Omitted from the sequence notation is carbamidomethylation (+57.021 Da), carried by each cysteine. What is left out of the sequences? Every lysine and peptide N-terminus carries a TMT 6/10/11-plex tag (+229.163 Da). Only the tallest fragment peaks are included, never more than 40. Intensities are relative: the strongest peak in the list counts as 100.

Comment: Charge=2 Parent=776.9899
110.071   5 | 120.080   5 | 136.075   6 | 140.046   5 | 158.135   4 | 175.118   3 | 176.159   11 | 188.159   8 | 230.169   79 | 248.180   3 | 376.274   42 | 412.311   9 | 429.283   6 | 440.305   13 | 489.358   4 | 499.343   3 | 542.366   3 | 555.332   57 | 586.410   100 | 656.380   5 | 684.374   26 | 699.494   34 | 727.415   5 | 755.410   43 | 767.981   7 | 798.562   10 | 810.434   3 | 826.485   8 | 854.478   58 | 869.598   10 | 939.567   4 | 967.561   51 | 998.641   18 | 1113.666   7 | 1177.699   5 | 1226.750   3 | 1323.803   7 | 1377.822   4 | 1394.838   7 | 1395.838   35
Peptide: LPDEAVLPIK
Confidence: 50%
Lower-ranked matches: LPDEVALPIK (prob. 20%); other (prob. 30%)
Measured neutral mass: 1551.965 Da
Annotated peaks (first sequence): 230.169 intact tag | 376.274 y1 | 412.311 a2 | 440.305 b2 | 489.358 y2 | 555.332 b3 | 586.410 y3 | 656.380 a4 | 684.374 b4 | 699.494 y4 | 727.415 a5 | 755.410 b5 | 767.981 prec-H2O++ | 798.562 y5 | 826.485 a6 | 854.478 b6 | 869.598 y6 | 939.567 a7 | 967.561 b7 | 998.641 y7 | 1113.666 y8 | 1177.699 b9

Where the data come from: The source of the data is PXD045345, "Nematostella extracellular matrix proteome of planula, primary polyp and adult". Sample species: Nematostella vectensis. Recorded for this sample: material: decellularized mesoglea (extracellular matrix). The protein sample was treated with trypsin for digestion. Instrument of acquisition: Q Exactive.